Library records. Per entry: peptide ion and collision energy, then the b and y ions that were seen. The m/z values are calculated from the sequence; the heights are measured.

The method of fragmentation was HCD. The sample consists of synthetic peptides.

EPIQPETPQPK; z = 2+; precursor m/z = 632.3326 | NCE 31
mz 147.113 | int 15 | ann y1
mz 227.103 | int 34 | ann b2
mz 244.166 | int 163 | ann y2
mz 372.224 | int 8 | ann y3
mz 398.714 | int 76 | ann y7 2+
mz 462.743 | int 3 | ann y8 2+
mz 468.245 | int 45 | ann b4
mz 469.277 | int 198 | ann y4
mz 567.811 | int 20 | ann y10 2+
mz 570.325 | int 115 | ann y5
mz 699.367 | int 43 | ann y6
mz 795.388 | int 9 | ann b7
mz 796.420 | int 1000 | ann y7
mz 924.479 | int 59 | ann y8
mz 1020.500 | int 10 | ann b9
mz 1037.563 | int 51 | ann y9

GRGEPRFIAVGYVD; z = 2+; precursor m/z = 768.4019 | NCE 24
mz 134.045 | int 69 | ann y1
mz 214.130 | int 121 | ann b2
mz 233.113 | int 65 | ann y2
mz 400.194 | int 707 | ann b4
mz 457.254 | int 56 | ann b8 2+
mz 492.772 | int 91 | ann b9 2+
mz 542.307 | int 114 | ann b10 2+
mz 570.817 | int 54 | ann b11 2+
mz 652.349 | int 188 | ann b12 2+
mz 701.883 | int 1000 | ann b13 2+
mz 739.891 | int 149 | ann y13 2+
mz 1136.610 | int 435 | ann y10

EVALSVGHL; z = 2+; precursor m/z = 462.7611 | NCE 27
mz 132.102 | int 64 | ann y1
mz 229.118 | int 196 | ann b2
mz 269.161 | int 108 | ann y2
mz 300.155 | int 92 | ann b3
mz 313.187 | int 81 | ann y6 2+
mz 326.182 | int 245 | ann y3
mz 348.706 | int 19 | ann y7 2+
mz 425.251 | int 184 | ann y4
mz 512.283 | int 1000 | ann y5
mz 625.367 | int 299 | ann y6
mz 696.404 | int 664 | ann y7

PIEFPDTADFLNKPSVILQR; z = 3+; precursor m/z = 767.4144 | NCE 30
mz 175.119 | int 60 | ann y1
mz 211.144 | int 486 | ann b2
mz 303.178 | int 25 | ann y2
mz 340.187 | int 596 | ann b3
mz 406.753 | int 46 | ann y7 2+
mz 416.262 | int 70 | ann y3
mz 470.801 | int 42 | ann y8 2+
mz 487.255 | int 245 | ann b4
mz 527.822 | int 28 | ann y9 2+
mz 529.346 | int 56 | ann y4
mz 584.364 | int 15 | ann y10 2+
mz 628.414 | int 24 | ann y5
mz 657.898 | int 89 | ann y11 2+
mz 699.335 | int 20 | ann b6
mz 715.446 | int 58 | ann y6
mz 750.930 | int 31 | ann y13 2+
mz 800.383 | int 14 | ann b7
mz 801.454 | int 111 | ann y14 2+
mz 812.499 | int 776 | ann y7
mz 858.968 | int 67 | ann y15 2+
mz 871.420 | int 10 | ann b8
mz 907.494 | int 1000 | ann y16 2+
mz 940.594 | int 77 | ann y8
mz 981.028 | int 357 | ann y17 2+
mz 986.447 | int 79 | ann b9
mz 1045.549 | int 412 | ann y18 2+
mz 1054.637 | int 149 | ann y9
mz 1102.092 | int 86 | ann y19 2+
mz 1133.515 | int 35 | ann b10
mz 1167.721 | int 53 | ann y10
mz 1246.599 | int 11 | ann b11
mz 1314.789 | int 40 | ann y11
mz 1360.642 | int 14 | ann b12
mz 1429.816 | int 27 | ann y12
mz 1500.853 | int 14 | ann y13

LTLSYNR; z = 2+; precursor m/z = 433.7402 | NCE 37
mz 175.119 | int 353 | ann y1
mz 215.139 | int 246 | ann b2
mz 289.162 | int 94 | ann y2
mz 326.674 | int 2 | ann y5 2+
mz 452.225 | int 223 | ann y3
mz 539.257 | int 1000 | ann y4
mz 652.341 | int 920 | ann y5
mz 753.389 | int 427 | ann y6

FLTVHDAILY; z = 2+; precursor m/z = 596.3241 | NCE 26
mz 182.081 | int 1000 | ann y1
mz 261.160 | int 94 | ann b2
mz 295.165 | int 658 | ann y2
mz 357.184 | int 3 | ann b6 2+
mz 362.207 | int 17 | ann b3
mz 392.703 | int 70 | ann b7 2+
mz 408.249 | int 9 | ann y3
mz 449.245 | int 106 | ann b8 2+
mz 461.276 | int 2 | ann b4
mz 479.286 | int 1 | ann y4
mz 505.787 | int 41 | ann b9 2+
mz 522.790 | int 1 | ann y9 2+
mz 598.335 | int 30 | ann b5
mz 713.362 | int 36 | ann b6
mz 731.372 | int 13 | ann y6
mz 784.399 | int 269 | ann b7
mz 830.441 | int 9 | ann y7
mz 897.483 | int 879 | ann b8
mz 931.488 | int 89 | ann y8
mz 1010.567 | int 360 | ann b9
mz 1044.572 | int 9 | ann y9

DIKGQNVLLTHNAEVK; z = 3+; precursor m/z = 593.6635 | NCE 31
mz 147.113 | int 400 | ann y1
mz 229.118 | int 125 | ann b2
mz 246.181 | int 758 | ann y2
mz 328.672 | int 177 | ann b6 2+
mz 349.185 | int 202 | ann y6 2+
mz 357.213 | int 66 | ann b3
mz 375.224 | int 28 | ann y3
mz 378.206 | int 232 | ann b7 2+
mz 399.709 | int 319 | ann y7 2+
mz 414.235 | int 27 | ann b4
mz 434.748 | int 59 | ann b8 2+
mz 446.261 | int 116 | ann y4
mz 456.251 | int 177 | ann y8 2+
mz 512.793 | int 147 | ann y9 2+
mz 542.293 | int 135 | ann b5
mz 560.304 | int 365 | ann y5
mz 562.327 | int 61 | ann y10 2+
mz 610.343 | int 68 | ann b11 2+
mz 619.349 | int 107 | ann y11 2+
mz 656.336 | int 669 | ann b6
mz 667.365 | int 143 | ann b12 2+
mz 683.378 | int 62 | ann y12 2+
mz 697.363 | int 559 | ann y6
mz 702.883 | int 291 | ann b13 2+
mz 711.889 | int 851 | ann y13 2+
mz 755.405 | int 536 | ann b7
mz 767.405 | int 414 | ann b14 2+
mz 775.936 | int 937 | ann y14 2+
mz 798.410 | int 1000 | ann y7
mz 816.939 | int 46 | ann b15 2+
mz 868.489 | int 255 | ann b8
mz 911.495 | int 937 | ann y8
mz 981.573 | int 64 | ann b9
mz 1024.579 | int 519 | ann y9
mz 1082.620 | int 59 | ann b10
mz 1123.647 | int 24 | ann y10
mz 1237.690 | int 47 | ann y11

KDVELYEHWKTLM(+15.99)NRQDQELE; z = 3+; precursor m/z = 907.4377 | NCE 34
mz 148.060 | int 880 | ann y1
mz 244.129 | int 1000 | ann b2
mz 261.145 | int 625 | ann y2
mz 343.198 | int 528 | ann b3
mz 472.240 | int 291 | ann b4
mz 507.748 | int 286 | ann b8 2+
mz 585.324 | int 374 | ann b5
mz 600.788 | int 159 | ann b9 2+
mz 664.835 | int 146 | ann b10 2+
mz 715.359 | int 114 | ann b11 2+
mz 748.388 | int 149 | ann b6
mz 760.872 | int 92 | ann y12 2+
mz 877.430 | int 430 | ann b7
mz 917.432 | int 107 | ann y7
mz 922.441 | int 211 | ann y14 2+
mz 980.491 | int 109 | ann b15 2+
mz 1014.489 | int 651 | ann b8
mz 1031.475 | int 342 | ann y8
mz 1068.494 | int 261 | ann y16 2+
mz 1102.034 | int 169 | ann b17 2+
mz 1125.036 | int 142 | ann y17 2+
mz 1178.511 | int 112 | ann y9
mz 1189.558 | int 182 | ann y18 2+
mz 1200.568 | int 235 | ann b9
mz 1230.584 | int 123 | ann b19 2+
mz 1328.663 | int 522 | ann b10

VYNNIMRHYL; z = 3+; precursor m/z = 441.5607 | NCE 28
mz 132.102 | int 524 | ann y1
mz 295.165 | int 203 | ann y2
mz 473.750 | int 154 | ann y7 2+
mz 530.771 | int 526 | ann y8 2+
mz 588.325 | int 151 | ann y4
mz 612.303 | int 1000 | ann y9 2+
mz 719.366 | int 421 | ann y5
mz 832.450 | int 213 | ann y6
mz 946.493 | int 194 | ann y7

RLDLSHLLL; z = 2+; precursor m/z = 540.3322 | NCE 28
mz 132.102 | int 7 | ann y1
mz 245.186 | int 84 | ann y2
mz 358.270 | int 14 | ann y3
mz 361.701 | int 750 | ann b6 2+
mz 385.219 | int 27 | ann b3
mz 418.243 | int 1000 | ann b7 2+
mz 474.785 | int 451 | ann b8 2+
mz 495.329 | int 13 | ann y4
mz 498.303 | int 12 | ann b4
mz 582.361 | int 3 | ann y5
mz 585.336 | int 68 | ann b5
mz 722.394 | int 322 | ann b6
mz 835.478 | int 134 | ann b7
mz 948.562 | int 7 | ann b8

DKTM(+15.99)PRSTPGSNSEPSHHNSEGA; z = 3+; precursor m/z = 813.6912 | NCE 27
mz 244.129 | int 185 | ann b2
mz 468.202 | int 452 | ann y9 2+
mz 614.253 | int 331 | ann y6
mz 644.801 | int 178 | ann b12 2+
mz 752.838 | int 744 | ann b14 2+
mz 753.814 | int 254 | ann y15 2+
mz 913.410 | int 320 | ann b17 2+
mz 935.397 | int 1000 | ann y9
mz 974.431 | int 359 | ann y19 2+
mz 981.940 | int 238 | ann b18 2+
mz 1098.472 | int 294 | ann y21 2+

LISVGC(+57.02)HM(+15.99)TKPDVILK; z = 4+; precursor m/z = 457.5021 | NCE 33
mz 147.113 | int 471 | ann y1
mz 187.144 | int 31 | ann y3 2+
mz 227.175 | int 205 | ann b2
mz 260.197 | int 305 | ann y2
mz 342.718 | int 127 | ann y6 2+
mz 373.281 | int 77 | ann y3
mz 406.766 | int 38 | ann y7 2+
mz 472.244 | int 160 | ann y12 3+
mz 472.349 | int 164 | ann y4
mz 505.267 | int 148 | ann y13 3+
mz 534.278 | int 274 | ann y14 3+
mz 572.286 | int 44 | ann b10 2+
mz 587.376 | int 37 | ann y5
mz 599.337 | int 206 | ann y10 2+
mz 620.812 | int 43 | ann b11 2+
mz 630.328 | int 65 | ann b6
mz 679.352 | int 82 | ann y11 2+
mz 684.429 | int 377 | ann y6
mz 707.863 | int 1000 | ann y12 2+
mz 757.397 | int 98 | ann y13 2+
mz 800.913 | int 216 | ann y14 2+
mz 913.572 | int 42 | ann y8
mz 1060.607 | int 64 | ann y9